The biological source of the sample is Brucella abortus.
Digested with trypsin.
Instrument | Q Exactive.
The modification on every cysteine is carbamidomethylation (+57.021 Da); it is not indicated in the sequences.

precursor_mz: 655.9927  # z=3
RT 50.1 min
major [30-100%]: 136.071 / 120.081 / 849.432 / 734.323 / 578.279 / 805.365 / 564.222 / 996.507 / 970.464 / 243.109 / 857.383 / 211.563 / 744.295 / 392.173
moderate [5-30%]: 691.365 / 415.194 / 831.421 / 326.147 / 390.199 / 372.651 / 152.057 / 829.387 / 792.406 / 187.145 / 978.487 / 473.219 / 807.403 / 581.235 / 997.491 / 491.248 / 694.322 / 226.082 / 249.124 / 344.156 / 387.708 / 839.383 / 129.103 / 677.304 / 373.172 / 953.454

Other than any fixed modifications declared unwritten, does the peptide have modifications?
No modification to report.

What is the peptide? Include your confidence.
- YPSGHSDILFGTISTNEK	0.99

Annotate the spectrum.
{"y3": 390.20, "y4": 491.25, "y5": 578.28, "y6": 691.37, "y7": 792.41, "y8": 849.43, "y9": 996.51, "b7": 744.30, "b7++": 372.65, "b8": 857.38, "b9": 970.46, "y1-H2O": 129.10, "y3-NH3": 373.17, "y7-H2O++": 387.71, "y8-H2O": 831.42, "y9-H2O": 978.49, "a8": 829.39, "internal PSGHSD": 581.24, "immonium F": 120.08}
Likely also present: LTQMSVNCNLAGLGDCGR (3+), giving y3 392.17, y5 564.22, y6 677.30, y7 734.32, y8 805.37